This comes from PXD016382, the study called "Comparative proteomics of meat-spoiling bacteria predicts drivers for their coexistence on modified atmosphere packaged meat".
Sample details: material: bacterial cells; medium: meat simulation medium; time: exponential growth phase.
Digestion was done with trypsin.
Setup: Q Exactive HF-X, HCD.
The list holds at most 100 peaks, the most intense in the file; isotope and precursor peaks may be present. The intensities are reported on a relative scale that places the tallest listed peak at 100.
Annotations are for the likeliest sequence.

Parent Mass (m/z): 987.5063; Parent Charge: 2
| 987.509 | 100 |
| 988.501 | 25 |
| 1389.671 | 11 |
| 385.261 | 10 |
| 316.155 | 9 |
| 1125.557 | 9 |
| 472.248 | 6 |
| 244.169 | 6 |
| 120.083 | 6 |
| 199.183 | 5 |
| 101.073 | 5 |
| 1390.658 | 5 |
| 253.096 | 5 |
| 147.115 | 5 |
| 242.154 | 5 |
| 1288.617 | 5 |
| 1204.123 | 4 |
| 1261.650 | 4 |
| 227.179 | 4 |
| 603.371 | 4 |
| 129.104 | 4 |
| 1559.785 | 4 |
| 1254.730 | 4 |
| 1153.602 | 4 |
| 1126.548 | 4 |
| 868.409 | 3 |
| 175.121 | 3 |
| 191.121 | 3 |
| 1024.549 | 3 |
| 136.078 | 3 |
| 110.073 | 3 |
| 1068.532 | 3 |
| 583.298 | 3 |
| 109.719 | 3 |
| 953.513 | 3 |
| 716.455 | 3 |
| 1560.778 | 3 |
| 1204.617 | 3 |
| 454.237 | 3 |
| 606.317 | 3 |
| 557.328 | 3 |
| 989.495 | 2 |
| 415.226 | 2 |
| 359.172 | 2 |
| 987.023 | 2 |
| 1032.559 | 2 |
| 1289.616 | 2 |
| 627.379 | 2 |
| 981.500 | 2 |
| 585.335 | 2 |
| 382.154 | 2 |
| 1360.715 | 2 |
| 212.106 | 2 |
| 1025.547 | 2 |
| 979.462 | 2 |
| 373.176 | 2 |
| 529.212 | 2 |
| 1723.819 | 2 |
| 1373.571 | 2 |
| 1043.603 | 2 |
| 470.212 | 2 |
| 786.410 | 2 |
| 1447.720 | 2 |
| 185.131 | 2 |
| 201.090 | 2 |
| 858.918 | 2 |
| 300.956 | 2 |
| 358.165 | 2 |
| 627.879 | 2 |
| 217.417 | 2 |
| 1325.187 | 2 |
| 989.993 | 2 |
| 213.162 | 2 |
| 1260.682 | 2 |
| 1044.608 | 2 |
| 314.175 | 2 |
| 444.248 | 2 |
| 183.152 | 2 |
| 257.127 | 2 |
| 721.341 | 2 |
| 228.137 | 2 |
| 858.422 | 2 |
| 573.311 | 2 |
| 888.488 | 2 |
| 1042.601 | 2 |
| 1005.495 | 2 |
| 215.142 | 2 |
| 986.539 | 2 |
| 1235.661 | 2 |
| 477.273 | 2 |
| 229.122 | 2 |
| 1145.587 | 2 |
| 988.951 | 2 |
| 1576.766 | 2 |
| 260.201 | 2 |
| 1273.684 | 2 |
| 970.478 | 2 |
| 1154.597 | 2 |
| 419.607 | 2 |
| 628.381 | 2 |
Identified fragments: 101.073 Imm-Q | 120.083 Imm-F | 129.104 y1-H2O+ | 136.078 Imm-Y | 147.115 y1+ | 316.155 b3+ | 415.226 b4+ | 444.248 a5+ | 454.237 b5-H2O+ | 472.248 b5+ | 477.273 y4+ | 585.335 b6+ | 606.317 y5+ | 721.341 y6+ | 868.409 y7+ | 981.500 y8+ | 1068.532 y9+ | 1125.557 y10+ | 1288.617 y11+ | 1289.616 y11+ isotope | 1389.671 y12+ | 1559.785 y14+ | 1560.778 y14+ isotope
Putative peptide: SDIVGITYGSLFDETQTK (99%)
Calculated monoisotopic mass: 1972.9630 Da
Precursor mass error: +17.8 ppm
Cleavages seen: 13 of 17
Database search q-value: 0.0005
Neutral mass: 1972.998 Da
Order not fixed by the main ion series: S1-I3, T15-T17